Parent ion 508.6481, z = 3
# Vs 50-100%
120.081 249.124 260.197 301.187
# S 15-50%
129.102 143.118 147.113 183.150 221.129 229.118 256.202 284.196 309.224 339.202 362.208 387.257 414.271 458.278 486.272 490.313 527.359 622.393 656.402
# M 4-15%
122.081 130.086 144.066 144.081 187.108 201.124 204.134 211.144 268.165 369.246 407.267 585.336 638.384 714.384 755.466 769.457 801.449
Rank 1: [+57.0215]-IIPIGAFVEILPGK
P(correct): 70%
Precursor neutral mass: 1522.922 Da
Annotation:
m/z 120.081: Imm-F
m/z 129.102: y1-H2O
m/z 130.086: y1-NH3
m/z 143.118: a1
m/z 147.113: y1
m/z 183.150: internal IP-CO
m/z 187.108: y2-NH3
m/z 201.124: internal VE-CO
m/z 204.134: y2
m/z 211.144: internal IP
m/z 229.118: internal VE
m/z 256.202: a2
m/z 268.165: internal PIG
m/z 284.196: b2
m/z 301.187: y3
m/z 339.202: internal PIGA
m/z 414.271: y4
m/z 486.272: internal PIGAF
m/z 527.359: y5
m/z 585.336: internal PIGAFV
m/z 622.393: b6
m/z 638.384: y6-H2O
m/z 656.402: y6
m/z 755.466: y7
m/z 769.457: b7

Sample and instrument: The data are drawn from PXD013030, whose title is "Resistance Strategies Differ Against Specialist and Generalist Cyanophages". Sample conditions: organism: Synechococcus; treatment: cyanophage infection. Digested with trypsin. Acquisition details: instrument Q Exactive, fragmentation HCD.